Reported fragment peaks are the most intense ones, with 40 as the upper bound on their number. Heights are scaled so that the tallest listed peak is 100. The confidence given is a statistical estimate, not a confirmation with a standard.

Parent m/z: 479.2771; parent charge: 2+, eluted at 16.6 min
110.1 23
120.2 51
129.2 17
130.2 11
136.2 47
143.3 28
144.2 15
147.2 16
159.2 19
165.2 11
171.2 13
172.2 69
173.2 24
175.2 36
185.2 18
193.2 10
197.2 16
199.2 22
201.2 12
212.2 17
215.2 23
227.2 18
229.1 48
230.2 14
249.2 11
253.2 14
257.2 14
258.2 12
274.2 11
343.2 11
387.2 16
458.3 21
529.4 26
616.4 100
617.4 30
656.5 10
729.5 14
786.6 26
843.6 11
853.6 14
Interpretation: NGGISAAIVR [99%]
Modifications: none
Formula: C40H72N14O13
Precursor error: -0.7 ppm
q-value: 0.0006
Observed mass: 956.540 Da
Order taken from the database: none
Peak assignments:
y6	616.4
b2	172.2
b3	229.1
y1	175.2
y6 M+1	617.4
y5	529.4
y8	786.6
y4	458.3
b3-NH3	212.2
y3	387.2
y7	729.5
y2-NH3	257.2
a3	201.2
y2	274.2
y9	843.6
a8	656.5

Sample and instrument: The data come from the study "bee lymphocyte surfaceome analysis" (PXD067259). Taxonomy: Apis mellifera. Sample details: material: hemocytes; extract: cell-surface tryptic shaving peptides. Proteins were subjected to digestion with trypsin. Instrument: Orbitrap Exploris 240 (fragmentation by HCD). Fragments were measured at unit resolution, so match them within 0.5 m/z.